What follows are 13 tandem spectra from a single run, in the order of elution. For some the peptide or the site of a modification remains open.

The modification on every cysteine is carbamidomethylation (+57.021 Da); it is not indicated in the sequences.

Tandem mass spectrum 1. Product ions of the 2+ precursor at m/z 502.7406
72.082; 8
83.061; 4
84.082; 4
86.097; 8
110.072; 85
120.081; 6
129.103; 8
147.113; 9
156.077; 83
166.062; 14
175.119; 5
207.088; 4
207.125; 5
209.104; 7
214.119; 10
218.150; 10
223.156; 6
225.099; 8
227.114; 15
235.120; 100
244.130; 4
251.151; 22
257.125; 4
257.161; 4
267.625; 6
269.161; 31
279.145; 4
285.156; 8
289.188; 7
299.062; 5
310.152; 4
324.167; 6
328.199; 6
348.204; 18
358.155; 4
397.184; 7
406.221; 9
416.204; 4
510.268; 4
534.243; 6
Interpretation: HSTAHLMAH
Est. probability: 99%
Explained intensity: 49%; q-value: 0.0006; Residues the ladder does not order: H1-S2, T3-A4
Interpreted peaks:
72.082; 8 (unknown)
83.061; 4 (unknown)
84.082; 4 (unknown)
86.097; 8 (Imm-L/I)
110.072; 85 (Imm-H)
120.081; 6 (unknown)
129.103; 8 (unknown)
147.113; 9 (unknown)
156.077; 83 (y1)
166.062; 14 (unknown)
175.119; 5 (unknown)
207.088; 4 (b2-H2O)
207.125; 5 (unknown)
209.104; 7 (y2-H2O)
214.119; 10 (unknown)
218.150; 10 (unknown)
223.156; 6 (internal HL-CO)
225.099; 8 (b2)
227.114; 15 (y2)
235.120; 100 (unknown)
244.130; 4 (unknown)
251.151; 22 (internal HL)
257.125; 4 (unknown)
257.161; 4 (unknown)
267.625; 6 (b5++)
269.161; 31 (unknown)
279.145; 4 (unknown)
285.156; 8 (unknown)
289.188; 7 (unknown)
299.062; 5 (unknown)
310.152; 4 (internal TAH)
324.167; 6 (b6++)
328.199; 6 (unknown)
348.204; 18 (unknown)
358.155; 4 (y3)
397.184; 7 (b4)
406.221; 9 (unknown)
416.204; 4 (b8-H2O++)
510.268; 4 (unknown)
534.243; 6 (b5)

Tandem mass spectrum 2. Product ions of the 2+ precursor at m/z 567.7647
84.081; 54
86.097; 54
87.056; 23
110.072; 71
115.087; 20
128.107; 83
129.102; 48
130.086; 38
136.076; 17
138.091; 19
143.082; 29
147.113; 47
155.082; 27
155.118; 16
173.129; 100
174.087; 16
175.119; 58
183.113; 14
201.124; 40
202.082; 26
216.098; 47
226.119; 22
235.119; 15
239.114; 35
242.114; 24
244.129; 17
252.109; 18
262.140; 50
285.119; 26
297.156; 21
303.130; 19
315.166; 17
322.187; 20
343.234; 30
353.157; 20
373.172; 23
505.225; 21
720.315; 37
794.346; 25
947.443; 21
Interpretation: PGSVGMASDASR
Est. probability: 50%
Interpreted peaks:
84.081; 54 (unknown)
86.097; 54 (unknown)
87.056; 23 (unknown)
110.072; 71 (unknown)
115.087; 20 (unknown)
128.107; 83 (unknown)
129.102; 48 (unknown)
130.086; 38 (unknown)
136.076; 17 (unknown)
138.091; 19 (unknown)
143.082; 29 (unknown)
147.113; 47 (unknown)
155.082; 27 (b2)
155.118; 16 (unknown)
173.129; 100 (unknown)
174.087; 16 (unknown)
175.119; 58 (y1)
183.113; 14 (unknown)
201.124; 40 (unknown)
202.082; 26 (unknown)
216.098; 47 (unknown)
226.119; 22 (unknown)
235.119; 15 (unknown)
239.114; 35 (unknown)
242.114; 24 (b3)
244.129; 17 (unknown)
252.109; 18 (unknown)
262.140; 50 (unknown)
285.119; 26 (unknown)
297.156; 21 (unknown)
303.130; 19 (unknown)
315.166; 17 (unknown)
322.187; 20 (unknown)
343.234; 30 (unknown)
353.157; 20 (unknown)
373.172; 23 (unknown)
505.225; 21 (unknown)
720.315; 37 (unknown)
794.346; 25 (y8)
947.443; 21 (unknown)

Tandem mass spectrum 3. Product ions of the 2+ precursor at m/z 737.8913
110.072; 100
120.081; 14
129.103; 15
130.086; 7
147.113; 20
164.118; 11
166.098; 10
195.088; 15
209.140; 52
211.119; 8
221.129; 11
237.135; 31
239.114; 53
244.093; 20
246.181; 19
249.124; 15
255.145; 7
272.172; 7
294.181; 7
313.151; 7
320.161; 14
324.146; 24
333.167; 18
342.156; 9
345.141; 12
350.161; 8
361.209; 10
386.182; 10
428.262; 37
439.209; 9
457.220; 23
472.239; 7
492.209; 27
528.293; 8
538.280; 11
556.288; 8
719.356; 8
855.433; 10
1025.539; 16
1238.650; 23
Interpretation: HVNVGLGGPTN[Deamidated]GVPR
Est. probability: 85%
Explained intensity: 43%; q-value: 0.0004; Residues the ladder does not order: H1-V2, N3-V4, G5-L6, G7-N11, G12-V13, P14-R15
Interpreted peaks:
110.072; 100 (Imm-H)
120.081; 14 (unknown)
129.103; 15 (unknown)
130.086; 7 (unknown)
147.113; 20 (unknown)
164.118; 11 (unknown)
166.098; 10 (unknown)
195.088; 15 (unknown)
209.140; 52 (a2)
211.119; 8 (unknown)
221.129; 11 (unknown)
237.135; 31 (b2)
239.114; 53 (unknown)
244.093; 20 (unknown)
246.181; 19 (unknown)
249.124; 15 (unknown)
255.145; 7 (y2-NH3)
272.172; 7 (y2)
294.181; 7 (unknown)
313.151; 7 (internal GGPT)
320.161; 14 (unknown)
324.146; 24 (unknown)
333.167; 18 (b3-H2O)
342.156; 9 (unknown)
345.141; 12 (unknown)
350.161; 8 (unknown)
361.209; 10 (unknown)
386.182; 10 (unknown)
428.262; 37 (y4)
439.209; 9 (unknown)
457.220; 23 (unknown)
472.239; 7 (unknown)
492.209; 27 (unknown)
528.293; 8 (unknown)
538.280; 11 (unknown)
556.288; 8 (unknown)
719.356; 8 (unknown)
855.433; 10 (y9)
1025.539; 16 (y11)
1238.650; 23 (y13)

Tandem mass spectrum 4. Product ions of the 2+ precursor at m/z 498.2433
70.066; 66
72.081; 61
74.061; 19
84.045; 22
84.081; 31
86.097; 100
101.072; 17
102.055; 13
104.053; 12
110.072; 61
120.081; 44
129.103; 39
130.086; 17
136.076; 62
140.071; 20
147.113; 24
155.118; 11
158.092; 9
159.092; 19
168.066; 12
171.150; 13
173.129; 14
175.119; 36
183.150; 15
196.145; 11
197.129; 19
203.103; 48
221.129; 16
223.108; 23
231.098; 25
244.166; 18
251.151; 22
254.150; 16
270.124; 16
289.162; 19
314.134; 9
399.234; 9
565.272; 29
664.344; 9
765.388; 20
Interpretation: TETVFENR
Est. probability: 99%
Explained intensity: 35%; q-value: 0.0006; Residues the ladder does not order: T1-E2, F5-E6
Interpreted peaks:
70.066; 66 (unknown)
72.081; 61 (Imm-V)
74.061; 19 (a1)
84.045; 22 (Imm-E-H2O)
84.081; 31 (unknown)
86.097; 100 (unknown)
101.072; 17 (unknown)
102.055; 13 (Imm-E)
104.053; 12 (unknown)
110.072; 61 (unknown)
120.081; 44 (Imm-F)
129.103; 39 (unknown)
130.086; 17 (unknown)
136.076; 62 (unknown)
140.071; 20 (unknown)
147.113; 24 (unknown)
155.118; 11 (unknown)
158.092; 9 (y1-NH3)
159.092; 19 (unknown)
168.066; 12 (unknown)
171.150; 13 (unknown)
173.129; 14 (unknown)
175.119; 36 (y1)
183.150; 15 (unknown)
196.145; 11 (unknown)
197.129; 19 (unknown)
203.103; 48 (a2)
221.129; 16 (unknown)
223.108; 23 (unknown)
231.098; 25 (b2)
244.166; 18 (unknown)
251.151; 22 (unknown)
254.150; 16 (unknown)
270.124; 16 (unknown)
289.162; 19 (y2)
314.134; 9 (b3-H2O)
399.234; 9 (unknown)
565.272; 29 (y4)
664.344; 9 (y5)
765.388; 20 (y6)

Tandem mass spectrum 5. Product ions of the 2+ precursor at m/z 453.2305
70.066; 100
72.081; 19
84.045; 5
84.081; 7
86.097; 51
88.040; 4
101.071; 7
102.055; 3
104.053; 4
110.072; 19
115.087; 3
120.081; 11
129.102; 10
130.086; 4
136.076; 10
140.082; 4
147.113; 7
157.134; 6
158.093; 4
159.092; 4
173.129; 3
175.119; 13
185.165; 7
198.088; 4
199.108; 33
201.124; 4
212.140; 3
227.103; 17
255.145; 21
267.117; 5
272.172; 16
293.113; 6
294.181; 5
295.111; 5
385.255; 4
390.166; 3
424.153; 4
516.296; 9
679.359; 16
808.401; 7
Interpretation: PEYMIPR
Est. probability: 99%
Explained intensity: 72%; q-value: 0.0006; Residues the ladder does not order: none
Interpreted peaks:
70.066; 100 (Imm-P)
72.081; 19 (unknown)
84.045; 5 (Imm-E-H2O)
84.081; 7 (unknown)
86.097; 51 (Imm-L/I)
88.040; 4 (unknown)
101.071; 7 (unknown)
102.055; 3 (Imm-E)
104.053; 4 (Imm-M)
110.072; 19 (unknown)
115.087; 3 (unknown)
120.081; 11 (unknown)
129.102; 10 (unknown)
130.086; 4 (unknown)
136.076; 10 (Imm-Y)
140.082; 4 (unknown)
147.113; 7 (unknown)
157.134; 6 (unknown)
158.093; 4 (y1-NH3)
159.092; 4 (unknown)
173.129; 3 (unknown)
175.119; 13 (y1)
185.165; 7 (unknown)
198.088; 4 (unknown)
199.108; 33 (a2)
201.124; 4 (unknown)
212.140; 3 (unknown)
227.103; 17 (b2)
255.145; 21 (y2-NH3)
267.117; 5 (internal YM-CO)
272.172; 16 (y2)
293.113; 6 (internal EY)
294.181; 5 (unknown)
295.111; 5 (internal YM)
385.255; 4 (y3)
390.166; 3 (b3)
424.153; 4 (internal EYM)
516.296; 9 (y4)
679.359; 16 (y5)
808.401; 7 (y6)

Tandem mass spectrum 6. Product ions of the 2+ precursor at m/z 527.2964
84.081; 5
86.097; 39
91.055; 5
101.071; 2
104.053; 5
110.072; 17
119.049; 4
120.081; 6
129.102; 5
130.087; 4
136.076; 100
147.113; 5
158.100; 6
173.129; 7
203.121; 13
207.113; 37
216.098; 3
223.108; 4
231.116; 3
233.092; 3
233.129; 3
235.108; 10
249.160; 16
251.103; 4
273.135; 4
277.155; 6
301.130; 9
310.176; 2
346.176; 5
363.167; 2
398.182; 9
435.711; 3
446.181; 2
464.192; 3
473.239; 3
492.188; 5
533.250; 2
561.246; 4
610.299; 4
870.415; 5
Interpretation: no reliable match

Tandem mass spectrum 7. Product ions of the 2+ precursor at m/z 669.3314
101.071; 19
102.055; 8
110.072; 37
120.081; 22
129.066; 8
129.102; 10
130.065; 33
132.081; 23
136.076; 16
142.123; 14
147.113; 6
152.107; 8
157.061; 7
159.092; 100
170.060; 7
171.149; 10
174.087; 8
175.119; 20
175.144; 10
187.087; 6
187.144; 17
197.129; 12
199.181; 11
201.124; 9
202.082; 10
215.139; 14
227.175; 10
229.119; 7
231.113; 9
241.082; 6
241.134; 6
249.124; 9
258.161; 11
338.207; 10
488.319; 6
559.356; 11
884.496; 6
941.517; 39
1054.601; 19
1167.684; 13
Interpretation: EFEECIQIIR selected as M+1
Est. probability: 30%
Interpreted peaks:
101.071; 19 (Imm-Q)
102.055; 8 (a1)
110.072; 37 (unknown)
120.081; 22 (Imm-F)
129.066; 8 (unknown)
129.102; 10 (unknown)
130.065; 33 (unknown)
132.081; 23 (unknown)
136.076; 16 (unknown)
142.123; 14 (unknown)
147.113; 6 (unknown)
152.107; 8 (unknown)
157.061; 7 (unknown)
159.092; 100 (unknown)
170.060; 7 (unknown)
171.149; 10 (unknown)
174.087; 8 (unknown)
175.119; 20 (y1)
175.144; 10 (unknown)
187.087; 6 (unknown)
187.144; 17 (unknown)
197.129; 12 (unknown)
199.181; 11 (unknown)
201.124; 9 (unknown)
202.082; 10 (unknown)
215.139; 14 (unknown)
227.175; 10 (unknown)
229.119; 7 (unknown)
231.113; 9 (unknown)
241.082; 6 (unknown)
241.134; 6 (unknown)
249.124; 9 (a2)
258.161; 11 (unknown)
338.207; 10 (unknown)
488.319; 6 (unknown)
559.356; 11 (unknown)
884.496; 6 (unknown)
941.517; 39 (unknown)
1054.601; 19 (unknown)
1167.684; 13 (unknown)

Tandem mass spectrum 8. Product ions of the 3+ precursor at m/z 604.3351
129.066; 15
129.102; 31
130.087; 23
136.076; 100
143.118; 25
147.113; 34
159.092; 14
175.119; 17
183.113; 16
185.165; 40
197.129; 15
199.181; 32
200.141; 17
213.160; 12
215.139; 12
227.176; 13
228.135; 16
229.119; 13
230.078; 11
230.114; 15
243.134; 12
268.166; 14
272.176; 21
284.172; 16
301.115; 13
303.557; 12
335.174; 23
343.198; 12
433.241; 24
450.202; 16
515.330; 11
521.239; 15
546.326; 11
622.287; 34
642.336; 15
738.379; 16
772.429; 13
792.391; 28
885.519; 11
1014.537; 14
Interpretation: LITQLATLYGLTADGMK selected as M+2
Est. probability: 90%
Explained intensity: 45%; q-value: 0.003; Residues the ladder does not order: T3-Y9, G10-L11, G15-M16
Interpreted peaks:
129.066; 15 (unknown)
129.102; 31 (y1-H2O)
130.087; 23 (y1-NH3)
136.076; 100 (Imm-Y)
143.118; 25 (unknown)
147.113; 34 (y1)
159.092; 14 (unknown)
175.119; 17 (unknown)
183.113; 16 (unknown)
185.165; 40 (unknown)
197.129; 15 (unknown)
199.181; 32 (a2)
200.141; 17 (unknown)
213.160; 12 (unknown)
215.139; 12 (unknown)
227.176; 13 (b2)
228.135; 16 (unknown)
229.119; 13 (unknown)
230.078; 11 (unknown)
230.114; 15 (unknown)
243.134; 12 (unknown)
268.166; 14 (unknown)
272.176; 21 (unknown)
284.172; 16 (unknown)
301.115; 13 (unknown)
303.557; 12 (unknown)
335.174; 23 (y3)
343.198; 12 (internal ITQ)
433.241; 24 (unknown)
450.202; 16 (y4)
515.330; 11 (unknown)
521.239; 15 (y5)
546.326; 11 (unknown)
622.287; 34 (y6)
642.336; 15 (unknown)
738.379; 16 (unknown)
772.429; 13 (unknown)
792.391; 28 (y8)
885.519; 11 (unknown)
1014.537; 14 (unknown)

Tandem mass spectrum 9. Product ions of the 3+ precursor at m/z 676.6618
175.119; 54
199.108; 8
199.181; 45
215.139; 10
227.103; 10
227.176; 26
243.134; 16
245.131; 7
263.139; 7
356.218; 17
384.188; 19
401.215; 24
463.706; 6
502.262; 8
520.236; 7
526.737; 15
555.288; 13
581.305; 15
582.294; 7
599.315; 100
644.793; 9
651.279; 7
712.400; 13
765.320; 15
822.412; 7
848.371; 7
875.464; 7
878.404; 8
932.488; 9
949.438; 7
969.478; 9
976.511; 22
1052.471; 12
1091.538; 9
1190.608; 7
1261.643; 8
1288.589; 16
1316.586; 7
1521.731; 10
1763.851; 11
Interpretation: ILELMEAVDTYIPTPER with a calcium ion in place of two protons (+37.947 Da) (unlocalised)
Est. probability: 90%
Interpreted peaks:
175.119; 54 (y1)
199.108; 8 (internal PT)
199.181; 45 (a2)
215.139; 10 (unknown)
227.103; 10 (internal PE)
227.176; 26 (b2)
243.134; 16 (unknown)
245.131; 7 (internal LM)
263.139; 7 (unknown)
356.218; 17 (unknown)
384.188; 19 (y3-NH3)
401.215; 24 (y3)
463.706; 6 (unknown)
502.262; 8 (y4)
520.236; 7 (unknown)
526.737; 15 (unknown)
555.288; 13 (unknown)
581.305; 15 (y5-H2O)
582.294; 7 (y5-NH3)
599.315; 100 (y5)
644.793; 9 (unknown)
651.279; 7 (unknown)
712.400; 13 (y6)
765.320; 15 (unknown)
822.412; 7 (unknown)
848.371; 7 (unknown)
875.464; 7 (y7)
878.404; 8 (unknown)
932.488; 9 (unknown)
949.438; 7 (y16-NH3++)
969.478; 9 (unknown)
976.511; 22 (y8)
1052.471; 12 (b9)
1091.538; 9 (y9)
1190.608; 7 (y10)
1261.643; 8 (y11)
1288.589; 16 (a11)
1316.586; 7 (b11)
1521.731; 10 (y13)
1763.851; 11 (unknown)

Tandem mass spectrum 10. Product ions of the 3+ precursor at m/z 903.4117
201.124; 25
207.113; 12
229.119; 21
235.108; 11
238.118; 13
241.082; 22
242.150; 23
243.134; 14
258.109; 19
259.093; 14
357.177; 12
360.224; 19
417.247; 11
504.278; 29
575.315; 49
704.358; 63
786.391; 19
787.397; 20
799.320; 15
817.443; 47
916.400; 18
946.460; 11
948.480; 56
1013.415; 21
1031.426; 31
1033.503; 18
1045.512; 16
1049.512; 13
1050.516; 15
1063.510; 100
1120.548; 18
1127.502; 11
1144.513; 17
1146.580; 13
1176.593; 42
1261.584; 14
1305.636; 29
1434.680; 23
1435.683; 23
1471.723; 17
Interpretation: ESQDKNDVDLQ[Deamidated]EEIDMLEASLER selected as M+1
Est. probability: 60%
Other candidates: ESQDKNDVDLQEEIDMLEASLER selected as M+2 (30%)
Interpreted peaks, assuming the first:
201.124; 25 (internal SL)
207.113; 12 (unknown)
229.119; 21 (internal DL)
235.108; 11 (unknown)
238.118; 13 (unknown)
241.082; 22 (internal Q[Deamidated]E-H2O)
242.150; 23 (unknown)
243.134; 14 (internal LQ[Deamidated])
258.109; 19 (unknown)
259.093; 14 (internal Q[Deamidated]E)
357.177; 12 (unknown)
360.224; 19 (unknown)
417.247; 11 (y3)
504.278; 29 (y4)
575.315; 49 (y5)
704.358; 63 (y6)
786.391; 19 (unknown)
787.397; 20 (unknown)
799.320; 15 (b7-H2O)
817.443; 47 (y7)
916.400; 18 (b8)
946.460; 11 (unknown)
948.480; 56 (y8)
1013.415; 21 (b9-H2O)
1031.426; 31 (b9)
1033.503; 18 (unknown)
1045.512; 16 (unknown)
1049.512; 13 (unknown)
1050.516; 15 (unknown)
1063.510; 100 (y9)
1120.548; 18 (unknown)
1127.502; 11 (unknown)
1144.513; 17 (b10)
1146.580; 13 (unknown)
1176.593; 42 (y10)
1261.584; 14 (unknown)
1305.636; 29 (y11)
1434.680; 23 (y12)
1435.683; 23 (y12 13C)
1471.723; 17 (unknown)

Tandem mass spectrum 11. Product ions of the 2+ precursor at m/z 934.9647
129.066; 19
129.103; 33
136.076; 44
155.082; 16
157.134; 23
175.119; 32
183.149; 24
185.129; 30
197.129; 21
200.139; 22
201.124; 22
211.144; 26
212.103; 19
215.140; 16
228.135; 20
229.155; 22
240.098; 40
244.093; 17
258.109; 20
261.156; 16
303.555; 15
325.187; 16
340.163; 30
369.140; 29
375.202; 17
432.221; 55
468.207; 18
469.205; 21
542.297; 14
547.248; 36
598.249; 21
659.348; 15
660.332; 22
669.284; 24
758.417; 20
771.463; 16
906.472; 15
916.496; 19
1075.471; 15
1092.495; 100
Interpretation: FPLMTDTGTFVINGAER
Est. probability: 60%
Interpreted peaks:
129.066; 19 (unknown)
129.103; 33 (unknown)
136.076; 44 (unknown)
155.082; 16 (unknown)
157.134; 23 (unknown)
175.119; 32 (y1)
183.149; 24 (unknown)
185.129; 30 (unknown)
197.129; 21 (unknown)
200.139; 22 (unknown)
201.124; 22 (unknown)
211.144; 26 (unknown)
212.103; 19 (unknown)
215.140; 16 (unknown)
228.135; 20 (unknown)
229.155; 22 (unknown)
240.098; 40 (unknown)
244.093; 17 (unknown)
258.109; 20 (unknown)
261.156; 16 (unknown)
303.555; 15 (unknown)
325.187; 16 (unknown)
340.163; 30 (unknown)
369.140; 29 (unknown)
375.202; 17 (y3)
432.221; 55 (y4)
468.207; 18 (unknown)
469.205; 21 (unknown)
542.297; 14 (unknown)
547.248; 36 (unknown)
598.249; 21 (unknown)
659.348; 15 (y6)
660.332; 22 (unknown)
669.284; 24 (unknown)
758.417; 20 (y7)
771.463; 16 (unknown)
906.472; 15 (unknown)
916.496; 19 (unknown)
1075.471; 15 (unknown)
1092.495; 100 (unknown)

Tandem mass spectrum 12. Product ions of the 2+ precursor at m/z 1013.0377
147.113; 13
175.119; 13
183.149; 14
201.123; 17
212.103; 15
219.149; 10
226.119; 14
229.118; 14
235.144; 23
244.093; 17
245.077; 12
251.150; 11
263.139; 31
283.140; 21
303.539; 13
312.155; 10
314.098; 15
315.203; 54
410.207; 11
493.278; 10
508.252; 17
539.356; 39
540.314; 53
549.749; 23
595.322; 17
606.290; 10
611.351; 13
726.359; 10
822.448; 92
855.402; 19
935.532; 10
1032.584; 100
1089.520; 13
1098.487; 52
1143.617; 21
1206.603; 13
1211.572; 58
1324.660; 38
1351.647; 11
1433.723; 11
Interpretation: YVFVTPMWNLSFPPVVK selected as M+1
Est. probability: 30%
Interpreted peaks:
147.113; 13 (y1)
175.119; 13 (unknown)
183.149; 14 (unknown)
201.123; 17 (unknown)
212.103; 15 (unknown)
219.149; 10 (unknown)
226.119; 14 (unknown)
229.118; 14 (unknown)
235.144; 23 (a2)
244.093; 17 (unknown)
245.077; 12 (unknown)
251.150; 11 (unknown)
263.139; 31 (b2)
283.140; 21 (unknown)
303.539; 13 (unknown)
312.155; 10 (unknown)
314.098; 15 (unknown)
315.203; 54 (unknown)
410.207; 11 (b3)
493.278; 10 (unknown)
508.252; 17 (unknown)
539.356; 39 (y5)
540.314; 53 (unknown)
549.749; 23 (unknown)
595.322; 17 (unknown)
606.290; 10 (unknown)
611.351; 13 (unknown)
726.359; 10 (unknown)
822.448; 92 (unknown)
855.402; 19 (unknown)
935.532; 10 (unknown)
1032.584; 100 (unknown)
1089.520; 13 (unknown)
1098.487; 52 (unknown)
1143.617; 21 (unknown)
1206.603; 13 (unknown)
1211.572; 58 (unknown)
1324.660; 38 (unknown)
1351.647; 11 (unknown)
1433.723; 11 (unknown)

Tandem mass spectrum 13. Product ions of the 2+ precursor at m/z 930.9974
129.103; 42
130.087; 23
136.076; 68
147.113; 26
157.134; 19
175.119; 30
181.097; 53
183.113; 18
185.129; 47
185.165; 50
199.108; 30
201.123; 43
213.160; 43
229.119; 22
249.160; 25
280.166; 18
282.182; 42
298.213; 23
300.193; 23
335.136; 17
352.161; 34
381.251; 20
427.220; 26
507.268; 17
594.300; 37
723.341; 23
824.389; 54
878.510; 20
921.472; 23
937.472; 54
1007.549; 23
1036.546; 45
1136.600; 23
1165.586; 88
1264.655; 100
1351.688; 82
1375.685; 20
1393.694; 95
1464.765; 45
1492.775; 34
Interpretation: IAIVGSGNGAVTAAVDMVSK selected as M+1
Est. probability: 50%
Other candidates: IAIVGSGN[Deamidated]GAVTAAVDMVSK (10%)
Interpreted peaks, assuming the first:
129.103; 42 (y1-H2O)
130.087; 23 (y1-NH3)
136.076; 68 (unknown)
147.113; 26 (y1)
157.134; 19 (a2)
175.119; 30 (unknown)
181.097; 53 (unknown)
183.113; 18 (unknown)
185.129; 47 (b2)
185.165; 50 (unknown)
199.108; 30 (unknown)
201.123; 43 (unknown)
213.160; 43 (unknown)
229.119; 22 (unknown)
249.160; 25 (unknown)
280.166; 18 (unknown)
282.182; 42 (unknown)
298.213; 23 (b3)
300.193; 23 (unknown)
335.136; 17 (unknown)
352.161; 34 (unknown)
381.251; 20 (unknown)
427.220; 26 (unknown)
507.268; 17 (unknown)
594.300; 37 (unknown)
723.341; 23 (unknown)
824.389; 54 (unknown)
878.510; 20 (unknown)
921.472; 23 (y9)
937.472; 54 (unknown)
1007.549; 23 (unknown)
1036.546; 45 (unknown)
1136.600; 23 (unknown)
1165.586; 88 (unknown)
1264.655; 100 (unknown)
1351.688; 82 (unknown)
1375.685; 20 (unknown)
1393.694; 95 (unknown)
1464.765; 45 (unknown)
1492.775; 34 (unknown)

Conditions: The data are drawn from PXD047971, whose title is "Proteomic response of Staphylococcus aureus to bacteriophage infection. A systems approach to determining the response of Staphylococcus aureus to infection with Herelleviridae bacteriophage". The sample material stems from Staphylococcus aureus. Cells were lysed with lysostaphin and deoxycholate, reduced with TCEP, alkylated with chloroacetamide, precipitated with chloroform-methanol, digested with trypsin and desalted on C18. Analysis was by nanoLC reversed-phase C18 on a Q Exactive HF-X with nano-ESI. Sample details: strain: SA191REV (sequence type 239); material: cells; medium: LB. Proteins were proteolysed with trypsin.